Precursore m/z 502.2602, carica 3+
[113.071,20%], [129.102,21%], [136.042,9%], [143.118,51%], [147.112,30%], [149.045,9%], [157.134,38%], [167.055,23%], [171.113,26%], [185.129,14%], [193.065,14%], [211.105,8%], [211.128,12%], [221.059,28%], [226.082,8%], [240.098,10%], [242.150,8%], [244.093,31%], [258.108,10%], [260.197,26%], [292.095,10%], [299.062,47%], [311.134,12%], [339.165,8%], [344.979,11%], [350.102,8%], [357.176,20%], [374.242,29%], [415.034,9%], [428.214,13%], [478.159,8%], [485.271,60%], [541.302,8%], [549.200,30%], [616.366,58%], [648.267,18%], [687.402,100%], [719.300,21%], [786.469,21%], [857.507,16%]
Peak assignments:
y6	687.402
y4-H2O	485.271
y5	616.366
internal AV-CO	143.118
internal AI-CO	157.134
internal EN	244.093
b5	549.200
y1	147.112
y3	374.242
b2	221.059
y2	260.197
internal AV	171.113
b7	719.300
y7	786.469
y1-H2O	129.102
internal IEN	357.176
b6	648.267
y8	857.507
internal AI	185.129
a2	193.065
internal EQAV	428.214
internal EQ-H2O	240.098
internal EQ	258.108
internal IEN-H2O	339.165
b4	478.159
internal AVA	242.150
b3	350.102
internal EN-H2O	226.082
Top candidate: GM[Dioxidation]EQAVAVAIENLK [strong]
Formula: C63H109N17O23S | Error: -1.0 ppm | Intensity explained: 80% | Backbone bonds with an ion: 11 of 13 | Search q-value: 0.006

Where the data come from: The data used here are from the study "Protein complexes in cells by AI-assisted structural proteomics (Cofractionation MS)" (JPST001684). Species sampled: Bacillus subtilis subsp. subtilis str. 168. The sample: strain: 168. Proteolysis was carried out with trypsin. For these measurements the instrument was Q Exactive.